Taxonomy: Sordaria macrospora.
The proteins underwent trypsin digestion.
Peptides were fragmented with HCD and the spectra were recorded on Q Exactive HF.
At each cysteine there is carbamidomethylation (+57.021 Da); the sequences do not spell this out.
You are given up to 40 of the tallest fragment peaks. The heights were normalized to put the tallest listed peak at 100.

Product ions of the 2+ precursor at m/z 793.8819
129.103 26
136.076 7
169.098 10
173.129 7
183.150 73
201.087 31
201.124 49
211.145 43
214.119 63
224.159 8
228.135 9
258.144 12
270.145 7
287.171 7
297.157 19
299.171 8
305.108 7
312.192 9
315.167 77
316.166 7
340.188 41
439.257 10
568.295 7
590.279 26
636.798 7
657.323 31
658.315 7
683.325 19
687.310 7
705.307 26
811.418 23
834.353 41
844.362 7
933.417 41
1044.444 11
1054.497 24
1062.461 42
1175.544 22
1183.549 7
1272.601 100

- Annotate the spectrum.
  m/z 590.279: y6
m/z 705.307: y7
m/z 834.353: y8
m/z 933.417: y9
m/z 1062.461: y10
m/z 1175.544: y11
m/z 1272.601: y12
m/z 636.798: y12++
m/z 214.119: b3
m/z 315.167: b4
m/z 201.087: y2-H2O
m/z 1044.444: y10-H2O
m/z 297.157: b4-H2O
m/z 287.171: a4
m/z 173.129: VT-CO internal
m/z 183.150: PL-CO internal
m/z 201.124: VT internal
m/z 211.145: PL internal
m/z 258.144: GVT internal
m/z 312.192: TPL internal
m/z 340.188: PLE internal
m/z 439.257: PLEV internal
m/z 568.295: PLEVE internal
m/z 683.325: PLEVED internal

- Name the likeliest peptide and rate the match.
  GGVTPLEVEDKGGEEA [99%]